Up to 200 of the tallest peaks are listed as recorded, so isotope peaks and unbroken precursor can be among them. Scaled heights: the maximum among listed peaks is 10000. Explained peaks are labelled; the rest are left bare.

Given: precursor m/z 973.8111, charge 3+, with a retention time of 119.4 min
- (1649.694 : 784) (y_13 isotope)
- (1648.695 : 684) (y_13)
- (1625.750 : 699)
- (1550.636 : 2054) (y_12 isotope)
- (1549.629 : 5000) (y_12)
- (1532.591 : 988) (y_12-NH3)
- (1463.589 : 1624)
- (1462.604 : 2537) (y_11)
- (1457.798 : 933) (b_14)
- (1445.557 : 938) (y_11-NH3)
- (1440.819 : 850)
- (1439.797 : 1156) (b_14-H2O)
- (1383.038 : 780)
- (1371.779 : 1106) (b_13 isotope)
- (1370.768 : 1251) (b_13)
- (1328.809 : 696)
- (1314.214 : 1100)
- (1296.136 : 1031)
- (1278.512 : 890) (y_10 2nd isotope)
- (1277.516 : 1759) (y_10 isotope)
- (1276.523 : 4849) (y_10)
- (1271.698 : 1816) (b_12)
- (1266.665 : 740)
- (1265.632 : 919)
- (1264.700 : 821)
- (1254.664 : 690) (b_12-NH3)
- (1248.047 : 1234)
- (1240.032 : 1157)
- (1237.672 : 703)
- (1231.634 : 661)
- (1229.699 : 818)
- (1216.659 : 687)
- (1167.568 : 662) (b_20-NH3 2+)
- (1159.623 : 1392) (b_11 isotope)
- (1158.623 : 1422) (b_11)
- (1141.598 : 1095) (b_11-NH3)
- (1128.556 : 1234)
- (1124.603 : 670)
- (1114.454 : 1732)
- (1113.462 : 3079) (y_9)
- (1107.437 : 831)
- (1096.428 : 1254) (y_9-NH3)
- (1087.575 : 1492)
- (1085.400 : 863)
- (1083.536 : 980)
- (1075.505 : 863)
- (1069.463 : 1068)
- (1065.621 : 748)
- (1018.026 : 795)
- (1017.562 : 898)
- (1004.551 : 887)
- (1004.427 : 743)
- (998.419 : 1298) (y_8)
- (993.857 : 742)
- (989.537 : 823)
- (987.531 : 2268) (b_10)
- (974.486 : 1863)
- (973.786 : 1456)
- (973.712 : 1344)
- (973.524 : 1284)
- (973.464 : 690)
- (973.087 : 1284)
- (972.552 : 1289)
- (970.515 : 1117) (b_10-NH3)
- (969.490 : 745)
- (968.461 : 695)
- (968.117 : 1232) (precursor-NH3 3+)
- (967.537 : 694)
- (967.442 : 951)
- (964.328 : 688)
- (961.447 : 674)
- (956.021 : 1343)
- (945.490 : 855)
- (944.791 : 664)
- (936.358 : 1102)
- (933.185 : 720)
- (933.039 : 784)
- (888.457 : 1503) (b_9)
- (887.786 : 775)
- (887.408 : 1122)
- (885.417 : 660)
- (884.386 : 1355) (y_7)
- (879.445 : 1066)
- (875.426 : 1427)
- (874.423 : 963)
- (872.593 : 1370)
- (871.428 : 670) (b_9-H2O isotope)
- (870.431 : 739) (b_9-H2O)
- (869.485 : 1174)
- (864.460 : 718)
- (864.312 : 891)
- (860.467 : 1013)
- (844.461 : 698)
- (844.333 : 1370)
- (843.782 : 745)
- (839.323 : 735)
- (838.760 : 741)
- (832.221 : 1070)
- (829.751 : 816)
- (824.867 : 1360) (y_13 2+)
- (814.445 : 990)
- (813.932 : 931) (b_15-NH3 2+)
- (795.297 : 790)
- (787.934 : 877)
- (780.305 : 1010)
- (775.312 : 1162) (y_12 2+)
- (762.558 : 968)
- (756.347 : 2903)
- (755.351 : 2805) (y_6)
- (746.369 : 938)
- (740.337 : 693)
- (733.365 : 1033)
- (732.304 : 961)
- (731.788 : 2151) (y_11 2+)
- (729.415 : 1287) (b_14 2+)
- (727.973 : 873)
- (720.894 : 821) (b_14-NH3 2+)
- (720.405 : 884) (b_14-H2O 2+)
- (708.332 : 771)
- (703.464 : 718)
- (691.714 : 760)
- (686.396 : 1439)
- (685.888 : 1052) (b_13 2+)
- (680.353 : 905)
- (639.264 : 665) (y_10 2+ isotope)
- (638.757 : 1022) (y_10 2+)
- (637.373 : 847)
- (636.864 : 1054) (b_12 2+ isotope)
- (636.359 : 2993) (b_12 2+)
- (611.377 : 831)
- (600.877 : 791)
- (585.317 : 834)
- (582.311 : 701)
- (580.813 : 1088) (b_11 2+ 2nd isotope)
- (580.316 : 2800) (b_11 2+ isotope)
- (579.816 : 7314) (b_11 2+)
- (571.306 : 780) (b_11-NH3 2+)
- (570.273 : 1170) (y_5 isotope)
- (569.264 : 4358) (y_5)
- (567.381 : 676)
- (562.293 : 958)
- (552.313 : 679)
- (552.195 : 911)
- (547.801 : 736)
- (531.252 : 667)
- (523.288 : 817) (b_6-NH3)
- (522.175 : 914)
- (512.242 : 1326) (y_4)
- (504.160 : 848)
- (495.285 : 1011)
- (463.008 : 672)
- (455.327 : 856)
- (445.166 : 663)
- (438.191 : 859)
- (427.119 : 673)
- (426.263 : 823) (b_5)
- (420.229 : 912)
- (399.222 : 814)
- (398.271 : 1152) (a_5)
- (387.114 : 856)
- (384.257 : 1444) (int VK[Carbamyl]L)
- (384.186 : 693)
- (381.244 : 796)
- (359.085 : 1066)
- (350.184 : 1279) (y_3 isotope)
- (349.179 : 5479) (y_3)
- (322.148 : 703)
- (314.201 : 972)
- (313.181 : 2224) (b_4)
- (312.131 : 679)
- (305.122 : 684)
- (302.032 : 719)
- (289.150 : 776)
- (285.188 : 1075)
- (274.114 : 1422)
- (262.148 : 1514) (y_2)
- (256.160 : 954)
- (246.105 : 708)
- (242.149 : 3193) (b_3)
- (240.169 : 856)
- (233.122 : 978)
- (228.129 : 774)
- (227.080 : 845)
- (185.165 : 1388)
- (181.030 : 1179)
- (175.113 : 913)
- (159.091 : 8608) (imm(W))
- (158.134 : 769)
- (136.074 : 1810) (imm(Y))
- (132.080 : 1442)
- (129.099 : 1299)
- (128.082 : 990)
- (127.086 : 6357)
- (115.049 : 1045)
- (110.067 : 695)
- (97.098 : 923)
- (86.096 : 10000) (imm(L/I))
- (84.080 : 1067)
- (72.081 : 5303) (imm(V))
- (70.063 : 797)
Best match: AGIALNSNFVK[Carbamyl]LVSWYDNEWGYSSR
Probability: 0.90
PTMs: carbamylation on K11
Formula: C133H191N35O40
Theoretical neutral mass: 2918.3988 Da
Matched intensity: 49%
Backbone bonds with an ion: 18 of 24
Precursor neutral mass: 2918.411 Da
Residues whose order the peaks leave open: A1-I3, N6-F9, S24-R25

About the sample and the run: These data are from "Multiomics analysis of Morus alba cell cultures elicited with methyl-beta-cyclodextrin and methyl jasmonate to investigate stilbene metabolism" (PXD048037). The sample is from Morus alba. Recorded for this sample: material: suspension culture cells; extract: total protein, phenol extraction, tryptic digest. Proteins were digested with trypsin. Acquired on 6550 iFunnel Q-TOF LC/MS with CID.